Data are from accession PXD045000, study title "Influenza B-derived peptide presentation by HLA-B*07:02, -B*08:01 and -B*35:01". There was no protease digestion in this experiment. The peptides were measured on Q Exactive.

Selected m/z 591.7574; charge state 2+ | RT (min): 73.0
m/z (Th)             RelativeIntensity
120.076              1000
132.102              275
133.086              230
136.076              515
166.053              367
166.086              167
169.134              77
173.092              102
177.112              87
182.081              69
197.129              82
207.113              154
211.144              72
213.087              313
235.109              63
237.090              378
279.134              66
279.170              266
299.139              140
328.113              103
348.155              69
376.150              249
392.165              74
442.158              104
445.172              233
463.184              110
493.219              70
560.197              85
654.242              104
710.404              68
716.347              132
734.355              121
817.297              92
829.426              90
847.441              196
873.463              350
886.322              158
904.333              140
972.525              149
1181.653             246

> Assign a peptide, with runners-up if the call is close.
YYDPDYSFL [99%]

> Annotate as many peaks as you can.
132.102 y1
279.170 y2
442.158 b3
654.242 b5
817.297 b6
904.333 b7
886.322 b7-H2O
299.139 a2
328.113 int(DPD)
376.150 int(YDP)
463.184 int(PDYS)
136.076 imm(Y)

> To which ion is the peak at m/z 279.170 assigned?
The m/z 279.170 peak is y2, meaning the last 2 residues (FL), charge 1+.